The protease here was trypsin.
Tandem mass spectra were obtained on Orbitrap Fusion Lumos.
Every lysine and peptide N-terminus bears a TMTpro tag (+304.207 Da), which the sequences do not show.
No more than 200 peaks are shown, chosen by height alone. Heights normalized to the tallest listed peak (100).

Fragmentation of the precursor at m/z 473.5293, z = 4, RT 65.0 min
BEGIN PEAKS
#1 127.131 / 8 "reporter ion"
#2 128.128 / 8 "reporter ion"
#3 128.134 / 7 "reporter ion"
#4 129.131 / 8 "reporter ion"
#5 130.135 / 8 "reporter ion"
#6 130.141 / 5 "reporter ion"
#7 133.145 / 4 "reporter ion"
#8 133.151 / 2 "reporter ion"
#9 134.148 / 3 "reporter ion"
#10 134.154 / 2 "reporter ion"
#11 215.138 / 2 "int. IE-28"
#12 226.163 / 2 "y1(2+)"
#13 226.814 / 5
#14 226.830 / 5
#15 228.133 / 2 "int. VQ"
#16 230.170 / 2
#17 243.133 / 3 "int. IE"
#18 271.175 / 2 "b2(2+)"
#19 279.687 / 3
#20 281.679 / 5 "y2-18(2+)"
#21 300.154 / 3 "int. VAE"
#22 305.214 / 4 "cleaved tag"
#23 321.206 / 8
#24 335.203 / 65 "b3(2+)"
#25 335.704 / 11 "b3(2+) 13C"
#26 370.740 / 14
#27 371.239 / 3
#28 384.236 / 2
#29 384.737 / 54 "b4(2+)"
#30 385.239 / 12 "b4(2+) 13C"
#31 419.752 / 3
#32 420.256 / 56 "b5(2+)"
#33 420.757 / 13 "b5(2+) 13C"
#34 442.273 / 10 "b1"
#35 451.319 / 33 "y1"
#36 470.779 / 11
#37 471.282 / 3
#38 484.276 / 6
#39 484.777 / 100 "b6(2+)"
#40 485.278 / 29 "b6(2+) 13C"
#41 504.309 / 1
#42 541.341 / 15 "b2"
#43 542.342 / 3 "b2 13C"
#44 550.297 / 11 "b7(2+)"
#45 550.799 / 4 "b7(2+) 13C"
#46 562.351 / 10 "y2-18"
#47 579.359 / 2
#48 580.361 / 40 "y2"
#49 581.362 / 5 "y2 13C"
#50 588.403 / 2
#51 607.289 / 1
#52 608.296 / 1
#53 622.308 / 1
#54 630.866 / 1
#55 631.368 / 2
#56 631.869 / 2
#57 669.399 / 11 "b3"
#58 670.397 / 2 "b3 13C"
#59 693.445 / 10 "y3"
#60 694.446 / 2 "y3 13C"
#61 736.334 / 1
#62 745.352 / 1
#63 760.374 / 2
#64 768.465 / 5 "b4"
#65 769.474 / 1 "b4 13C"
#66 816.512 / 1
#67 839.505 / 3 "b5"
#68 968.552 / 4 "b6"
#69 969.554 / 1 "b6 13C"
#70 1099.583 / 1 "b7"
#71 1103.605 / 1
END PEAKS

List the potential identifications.
HVQVAEMVIEK
ID confidence: 99%